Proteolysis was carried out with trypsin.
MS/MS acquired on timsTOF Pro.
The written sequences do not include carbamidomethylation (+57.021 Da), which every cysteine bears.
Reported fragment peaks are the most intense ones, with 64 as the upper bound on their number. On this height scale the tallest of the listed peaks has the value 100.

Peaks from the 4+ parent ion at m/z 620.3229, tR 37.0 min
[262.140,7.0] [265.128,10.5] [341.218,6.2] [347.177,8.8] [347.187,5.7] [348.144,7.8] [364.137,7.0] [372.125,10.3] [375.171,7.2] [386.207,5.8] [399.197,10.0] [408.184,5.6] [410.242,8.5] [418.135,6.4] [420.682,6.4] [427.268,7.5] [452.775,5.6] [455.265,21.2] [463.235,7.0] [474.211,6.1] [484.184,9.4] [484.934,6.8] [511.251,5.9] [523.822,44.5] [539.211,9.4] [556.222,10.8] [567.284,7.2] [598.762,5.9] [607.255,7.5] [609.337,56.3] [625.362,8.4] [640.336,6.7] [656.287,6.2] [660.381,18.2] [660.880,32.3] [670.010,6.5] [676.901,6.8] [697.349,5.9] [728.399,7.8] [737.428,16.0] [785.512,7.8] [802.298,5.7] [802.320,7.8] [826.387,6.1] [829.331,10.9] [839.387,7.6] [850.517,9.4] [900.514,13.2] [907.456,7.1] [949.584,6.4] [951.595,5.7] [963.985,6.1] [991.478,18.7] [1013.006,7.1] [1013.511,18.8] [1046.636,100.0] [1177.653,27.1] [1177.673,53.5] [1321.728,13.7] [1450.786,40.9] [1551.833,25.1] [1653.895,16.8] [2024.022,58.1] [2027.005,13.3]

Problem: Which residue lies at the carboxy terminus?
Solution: Residue: lysine (K).

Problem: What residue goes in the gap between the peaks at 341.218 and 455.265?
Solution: A gap of 114.047 fits asparagine (N), residue mass 114.043.

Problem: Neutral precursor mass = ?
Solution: The expression (m/z − 1.00728) × 4 evaluates to 2477.262 Da.

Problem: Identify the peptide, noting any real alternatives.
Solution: GIVANPNCTTMAAMPVLKPLHDK
Match probability: 0.99

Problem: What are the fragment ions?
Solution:
262.14  y2
341.22  b4
375.17  internal TMAA
399.20  y3
427.27  a5
455.27  b5
523.82  y9++
609.34  y5
660.38  y12++
737.43  y6
826.39  b8
850.52  y7
949.58  y8
963.99  y17++
1046.64  y9
1177.67  y10
1450.79  y13
1551.83  y14
2024.02  y18

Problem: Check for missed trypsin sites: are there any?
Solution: Missed cleavages: none.

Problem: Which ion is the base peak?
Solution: The peak at m/z 1046.636 belongs to y9, i.e. the last 9 residues (PVLKPLHDK), charge 1+.

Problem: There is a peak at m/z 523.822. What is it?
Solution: m/z 523.822 is identified as y9++, representing the last 9 residues (PVLKPLHDK), charge 2+.